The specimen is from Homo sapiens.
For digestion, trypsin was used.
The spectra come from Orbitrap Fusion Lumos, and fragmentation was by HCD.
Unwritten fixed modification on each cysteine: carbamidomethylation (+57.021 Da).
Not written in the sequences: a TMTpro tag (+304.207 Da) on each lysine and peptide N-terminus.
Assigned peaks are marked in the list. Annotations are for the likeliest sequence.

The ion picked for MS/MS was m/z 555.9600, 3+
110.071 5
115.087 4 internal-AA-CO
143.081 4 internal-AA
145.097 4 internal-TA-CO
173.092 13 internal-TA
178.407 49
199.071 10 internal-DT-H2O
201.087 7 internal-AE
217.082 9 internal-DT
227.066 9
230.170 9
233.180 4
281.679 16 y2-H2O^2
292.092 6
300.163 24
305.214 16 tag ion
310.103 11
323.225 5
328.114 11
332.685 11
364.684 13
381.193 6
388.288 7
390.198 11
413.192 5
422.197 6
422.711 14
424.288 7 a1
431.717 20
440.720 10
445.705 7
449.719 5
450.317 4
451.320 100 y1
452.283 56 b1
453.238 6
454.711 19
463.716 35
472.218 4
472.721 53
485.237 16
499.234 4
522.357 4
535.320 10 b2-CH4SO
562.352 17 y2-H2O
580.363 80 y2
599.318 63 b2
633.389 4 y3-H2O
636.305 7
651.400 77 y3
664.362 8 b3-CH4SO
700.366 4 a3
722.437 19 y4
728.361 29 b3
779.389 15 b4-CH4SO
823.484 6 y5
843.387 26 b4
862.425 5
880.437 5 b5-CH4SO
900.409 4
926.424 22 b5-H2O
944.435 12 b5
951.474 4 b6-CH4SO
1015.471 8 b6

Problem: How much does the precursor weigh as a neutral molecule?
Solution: It comes to 1664.858 Da, via (m/z − 1.00728) × 3.

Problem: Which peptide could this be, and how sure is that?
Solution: FM(ox)EDTAAEK (prob. 0.99)

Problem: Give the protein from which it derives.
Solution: Aminoacylase-1 (ACY1, Q03154), residues 210 to 218.

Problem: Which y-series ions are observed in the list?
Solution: y1, y2, y3, y4 and y5.

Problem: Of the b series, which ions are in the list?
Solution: b1, b2, b3, b4, b5 and b6.